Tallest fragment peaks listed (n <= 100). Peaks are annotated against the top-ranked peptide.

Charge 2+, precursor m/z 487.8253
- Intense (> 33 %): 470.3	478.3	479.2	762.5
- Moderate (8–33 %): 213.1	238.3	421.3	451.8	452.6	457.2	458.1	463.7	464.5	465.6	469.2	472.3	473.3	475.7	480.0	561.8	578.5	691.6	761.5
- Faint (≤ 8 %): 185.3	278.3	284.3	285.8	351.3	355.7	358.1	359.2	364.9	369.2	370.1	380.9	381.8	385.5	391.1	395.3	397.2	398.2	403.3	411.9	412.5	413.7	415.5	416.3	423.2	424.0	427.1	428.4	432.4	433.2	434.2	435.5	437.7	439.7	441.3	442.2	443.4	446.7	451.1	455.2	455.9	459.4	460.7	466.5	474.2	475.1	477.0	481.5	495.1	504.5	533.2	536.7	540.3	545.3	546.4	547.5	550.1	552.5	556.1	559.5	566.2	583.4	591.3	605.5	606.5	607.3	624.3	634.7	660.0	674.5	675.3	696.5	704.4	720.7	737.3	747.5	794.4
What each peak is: 238.3 = y2 +GR[Label:13C(6)]; 351.3 = y3 +L; 578.5 = y5 +NI; 691.6 = y6 +I; 762.5 = y7 +A; 213.1 = b2 +VL; 284.3 = b3 +A; 185.3 = a2; 479.2 = precursor-H2O++
Likeliest peptide: VLAINILGR[Label:13C(6)]
Probability correct: 0.99
Lower-ranked matches: none close
Theoretical neutral mass: 973.6380 Da
Precursor error: -2.0 ppm
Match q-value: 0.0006
Protein match: AP-1 complex subunit gamma-1 (Ap1g1, P22892)
Organism: Mus musculus
Measured neutral mass: 973.636 Da

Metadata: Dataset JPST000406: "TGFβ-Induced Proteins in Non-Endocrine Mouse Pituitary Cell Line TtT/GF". The sample was prepared from Mus musculus. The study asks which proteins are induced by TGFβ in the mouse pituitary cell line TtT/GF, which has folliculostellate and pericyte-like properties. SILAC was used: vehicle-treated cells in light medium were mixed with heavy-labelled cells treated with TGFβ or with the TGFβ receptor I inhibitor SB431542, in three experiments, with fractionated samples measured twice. Experimental condition: strain: TtT/GF; material: cultured cells; silac mix: vehicle (light) and TGFβ (heavy); fraction: fraction 23. Digestion was done with trypsin. Measurements were performed with LTQ Orbitrap as the instrument. MS2 resolution: low (0.5 m/z tolerance).